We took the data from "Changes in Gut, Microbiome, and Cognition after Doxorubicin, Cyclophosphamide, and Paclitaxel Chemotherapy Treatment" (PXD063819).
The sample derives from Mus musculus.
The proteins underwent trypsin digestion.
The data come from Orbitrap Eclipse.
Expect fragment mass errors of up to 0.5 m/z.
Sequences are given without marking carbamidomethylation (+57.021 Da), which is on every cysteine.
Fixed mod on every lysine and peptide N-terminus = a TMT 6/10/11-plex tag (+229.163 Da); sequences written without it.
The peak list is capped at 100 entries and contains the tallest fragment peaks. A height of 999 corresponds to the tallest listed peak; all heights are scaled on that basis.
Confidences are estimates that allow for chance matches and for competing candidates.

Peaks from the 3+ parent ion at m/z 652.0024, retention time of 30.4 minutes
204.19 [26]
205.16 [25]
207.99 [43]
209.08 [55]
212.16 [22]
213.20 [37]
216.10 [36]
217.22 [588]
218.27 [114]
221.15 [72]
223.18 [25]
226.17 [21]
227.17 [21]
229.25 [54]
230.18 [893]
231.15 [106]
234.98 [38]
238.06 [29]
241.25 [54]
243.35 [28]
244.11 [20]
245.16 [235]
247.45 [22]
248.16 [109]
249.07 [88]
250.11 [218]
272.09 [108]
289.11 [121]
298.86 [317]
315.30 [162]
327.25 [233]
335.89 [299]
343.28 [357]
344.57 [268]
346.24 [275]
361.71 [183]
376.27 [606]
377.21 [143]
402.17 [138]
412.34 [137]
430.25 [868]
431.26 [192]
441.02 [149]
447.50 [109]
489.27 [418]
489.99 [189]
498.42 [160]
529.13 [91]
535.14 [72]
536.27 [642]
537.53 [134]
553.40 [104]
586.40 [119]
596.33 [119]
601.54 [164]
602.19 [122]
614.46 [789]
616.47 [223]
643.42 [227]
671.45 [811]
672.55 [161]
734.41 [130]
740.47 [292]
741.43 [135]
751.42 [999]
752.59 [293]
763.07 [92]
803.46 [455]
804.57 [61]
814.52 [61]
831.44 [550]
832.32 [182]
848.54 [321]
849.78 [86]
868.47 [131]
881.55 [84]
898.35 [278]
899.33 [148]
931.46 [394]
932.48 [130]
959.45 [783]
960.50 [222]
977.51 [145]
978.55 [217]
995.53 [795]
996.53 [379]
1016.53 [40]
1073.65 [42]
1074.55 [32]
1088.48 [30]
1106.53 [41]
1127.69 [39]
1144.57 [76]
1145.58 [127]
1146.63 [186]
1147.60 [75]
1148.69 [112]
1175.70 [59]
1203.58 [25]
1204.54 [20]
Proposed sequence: ISPSGCQPFTNCK
Probability correct: 99%
Calculated monoisotopic mass: 1952.9854 Da
Precursor error: -0.0 ppm
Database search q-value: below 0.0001
Protein match: E3 ubiquitin-protein ligase TRIM31 (Trim31, Q8R0K2)
Position in protein: 433-445
Observed mass: 1952.985 Da
Stretches of unproven order: P3-S4, G5-C6, T10-N11
Annotation: 751.42: y4, 430.25: b2, 995.53: y6, 614.46: b4, 959.45: b7, 536.27: y2, 376.27: y1, 831.44: b6, 996.53: y6 iso1, 343.28: b1, 752.59: y4 iso1, 898.35: y5, 643.42: a5, 960.50: b7 iso1, 978.55: y6-17, 431.26: b2 iso1, 832.32: b6 iso1, 315.30: a1, 498.42: y6^2, 899.33: y5 iso1, 977.51: y6-18, 377.21: y1 iso1, 412.34: b2-18, 734.41: y4-17, 596.33: b4-18, 586.40: a4, 553.40: y7-18^2, 763.07: y11^2, 529.13: b8^2, 1106.53: y7-17, 1203.58: b9, 1204.54: b9 iso1